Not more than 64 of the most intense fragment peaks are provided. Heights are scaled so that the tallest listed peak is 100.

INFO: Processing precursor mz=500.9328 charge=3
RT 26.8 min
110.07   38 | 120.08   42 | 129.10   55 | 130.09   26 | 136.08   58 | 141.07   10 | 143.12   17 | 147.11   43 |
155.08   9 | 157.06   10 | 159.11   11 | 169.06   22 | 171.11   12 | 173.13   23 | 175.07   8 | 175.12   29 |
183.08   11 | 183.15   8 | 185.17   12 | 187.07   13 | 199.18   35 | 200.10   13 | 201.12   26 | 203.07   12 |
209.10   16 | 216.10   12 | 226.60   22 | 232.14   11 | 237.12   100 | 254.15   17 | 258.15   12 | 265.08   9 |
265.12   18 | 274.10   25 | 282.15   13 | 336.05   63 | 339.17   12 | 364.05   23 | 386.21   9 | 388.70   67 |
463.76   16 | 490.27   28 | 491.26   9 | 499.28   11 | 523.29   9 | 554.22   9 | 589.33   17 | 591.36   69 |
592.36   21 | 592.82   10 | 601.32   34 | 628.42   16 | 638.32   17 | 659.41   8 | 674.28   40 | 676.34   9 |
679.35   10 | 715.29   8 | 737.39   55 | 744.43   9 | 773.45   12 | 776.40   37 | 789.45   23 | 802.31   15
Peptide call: EGLGFAHTVVSQQK
How sure: 0.99
Mods: none | Elemental formula: C66H105N19O21 | Calculated monoisotopic mass: 1499.7732 Da | Precursor error: +2.2 ppm | Explained intensity: 36% | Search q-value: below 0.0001
Ion assignments: y1 (147.11) | y4 (490.27) | y5 (589.33) | y7 (789.45) | y8 2+ (463.76) | y9 2+ (499.28) | y11 2+ (601.32) | b2 (187.07) | y1-H2O (129.10) | y1-NH3 (130.09) | y2-NH3 (258.15) | y3-NH3 (386.21) | y4-NH3 2+ (237.12) | y11-NH3 2+ (592.82) | b2-H2O (169.06) | b3-H2O (282.15) | b4-H2O (339.17) | imm H (110.07) | imm F (120.08)

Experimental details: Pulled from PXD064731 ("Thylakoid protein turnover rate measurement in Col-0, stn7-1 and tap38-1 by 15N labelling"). Derived from Arabidopsis thaliana. Sample details: strain: Col-0; genotype: wild type; treatment: 15N metabolic labelling. Digestion: trypsin. The instrument was Orbitrap Exploris 240, and the fragmentation method was HCD.